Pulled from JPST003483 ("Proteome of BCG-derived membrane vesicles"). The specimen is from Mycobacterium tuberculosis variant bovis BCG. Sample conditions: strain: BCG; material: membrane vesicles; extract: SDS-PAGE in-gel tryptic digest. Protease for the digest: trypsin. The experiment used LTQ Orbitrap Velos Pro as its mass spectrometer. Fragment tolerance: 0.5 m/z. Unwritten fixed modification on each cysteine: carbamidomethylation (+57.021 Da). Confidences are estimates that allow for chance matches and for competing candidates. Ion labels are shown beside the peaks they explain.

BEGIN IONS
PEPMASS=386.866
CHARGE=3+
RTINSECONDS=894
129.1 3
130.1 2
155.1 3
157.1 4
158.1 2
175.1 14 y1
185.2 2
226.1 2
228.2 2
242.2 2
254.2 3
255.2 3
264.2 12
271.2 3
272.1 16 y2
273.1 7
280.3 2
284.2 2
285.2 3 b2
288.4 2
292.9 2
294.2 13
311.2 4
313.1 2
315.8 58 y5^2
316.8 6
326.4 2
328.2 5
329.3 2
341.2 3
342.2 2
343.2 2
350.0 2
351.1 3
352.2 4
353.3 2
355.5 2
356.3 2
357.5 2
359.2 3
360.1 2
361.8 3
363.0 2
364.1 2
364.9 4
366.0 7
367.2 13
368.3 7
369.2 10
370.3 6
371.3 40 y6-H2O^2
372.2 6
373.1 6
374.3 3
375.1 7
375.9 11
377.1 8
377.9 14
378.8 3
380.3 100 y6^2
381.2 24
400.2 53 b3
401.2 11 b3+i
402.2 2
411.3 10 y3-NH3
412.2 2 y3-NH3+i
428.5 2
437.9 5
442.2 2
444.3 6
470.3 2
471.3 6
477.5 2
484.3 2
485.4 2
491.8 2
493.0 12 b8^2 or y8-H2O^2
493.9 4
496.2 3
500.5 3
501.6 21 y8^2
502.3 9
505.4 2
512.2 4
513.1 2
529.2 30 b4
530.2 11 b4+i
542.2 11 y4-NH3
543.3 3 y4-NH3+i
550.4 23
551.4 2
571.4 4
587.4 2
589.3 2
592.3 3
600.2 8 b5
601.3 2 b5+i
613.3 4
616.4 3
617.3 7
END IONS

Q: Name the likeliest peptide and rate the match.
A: RQDEAMRPR (prob. 0.99)